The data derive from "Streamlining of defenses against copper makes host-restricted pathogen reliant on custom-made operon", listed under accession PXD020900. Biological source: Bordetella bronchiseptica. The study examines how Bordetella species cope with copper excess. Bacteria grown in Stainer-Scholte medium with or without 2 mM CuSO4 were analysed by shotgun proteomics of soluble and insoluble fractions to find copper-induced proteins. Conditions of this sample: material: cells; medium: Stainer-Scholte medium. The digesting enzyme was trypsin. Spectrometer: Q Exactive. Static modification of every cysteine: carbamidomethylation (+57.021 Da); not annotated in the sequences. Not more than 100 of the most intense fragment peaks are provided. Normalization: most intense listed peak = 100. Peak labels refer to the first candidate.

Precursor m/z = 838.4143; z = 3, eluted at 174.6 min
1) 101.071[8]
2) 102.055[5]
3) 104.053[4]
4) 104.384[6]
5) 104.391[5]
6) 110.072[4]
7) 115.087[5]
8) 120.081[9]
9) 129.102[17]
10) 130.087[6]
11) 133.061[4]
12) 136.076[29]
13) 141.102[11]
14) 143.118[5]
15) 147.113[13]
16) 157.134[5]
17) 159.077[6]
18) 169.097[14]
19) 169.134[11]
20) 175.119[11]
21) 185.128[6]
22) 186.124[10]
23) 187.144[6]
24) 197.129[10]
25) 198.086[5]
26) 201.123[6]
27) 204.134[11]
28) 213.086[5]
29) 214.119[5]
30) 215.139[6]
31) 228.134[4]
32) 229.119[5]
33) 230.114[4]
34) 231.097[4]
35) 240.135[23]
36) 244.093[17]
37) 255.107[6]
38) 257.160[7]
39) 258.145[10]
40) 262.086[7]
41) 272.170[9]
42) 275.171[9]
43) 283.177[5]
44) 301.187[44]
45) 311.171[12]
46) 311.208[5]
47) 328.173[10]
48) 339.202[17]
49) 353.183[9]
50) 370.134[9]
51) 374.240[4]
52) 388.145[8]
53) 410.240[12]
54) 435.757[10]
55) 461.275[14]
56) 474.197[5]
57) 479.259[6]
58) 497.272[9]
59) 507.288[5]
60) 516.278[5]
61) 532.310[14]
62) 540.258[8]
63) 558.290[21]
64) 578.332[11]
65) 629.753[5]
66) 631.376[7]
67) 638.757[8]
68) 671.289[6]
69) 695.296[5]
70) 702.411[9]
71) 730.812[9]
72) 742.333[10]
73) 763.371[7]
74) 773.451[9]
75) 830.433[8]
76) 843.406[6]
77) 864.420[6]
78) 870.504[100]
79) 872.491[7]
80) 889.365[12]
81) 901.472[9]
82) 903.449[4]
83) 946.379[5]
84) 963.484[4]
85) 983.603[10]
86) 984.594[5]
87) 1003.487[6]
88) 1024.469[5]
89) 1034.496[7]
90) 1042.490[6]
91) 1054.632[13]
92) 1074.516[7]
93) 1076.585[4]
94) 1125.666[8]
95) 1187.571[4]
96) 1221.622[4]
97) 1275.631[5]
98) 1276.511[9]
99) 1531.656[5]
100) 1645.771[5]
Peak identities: 147.113 -> y1 +K, 204.134 -> y2 +G, 301.187 -> y3 +P, 516.278 -> y5 +SQ, 830.433 -> y8 +NSI, 901.472 -> y9 +A, 1275.631 -> y13, 558.290 -> b7, 1042.490 -> b11, 129.102 -> y1-H2O, 130.087 -> y1-NH3, 186.124 -> y2-H2O, 283.177 -> y3-H2O, 311.171 -> b4-H2O, 1024.469 -> b11-H2O, 143.118 -> a2, 101.071 -> Imm-Q, 104.053 -> Imm-M, 136.076 -> Imm-Y
Best hit: IGTGGTAGTYYPVGGM(ox)IANSISQPGK
Confidence: 0.90
PTMs: oxidation on M16
Theoretical neutral mass: 2512.2268 Da
Matched intensity: 24%
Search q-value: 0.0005
From protein: TRAP transporter solute receptor, TAXI family (L490_4785, A0ABR4RGU3)
Protein positions: 31-56
Measured neutral mass: 2512.221 Da
Likely also present: GGGRPDMAM(ox)GGGTDLAALPAAVASVQK [z=3] - 275.171 -> y2, 328.173 -> b4, 374.240 -> y3, 461.275 -> y4, 532.310 -> y5, 631.376 -> y6, 671.289 -> b7, 702.411 -> y7, 742.333 -> b8, 773.451 -> y8, 870.504 -> y9, 889.365 -> b9, 1054.632 -> y11, 1125.666 -> y12, 1276.511 -> b14, 1531.656 -> b17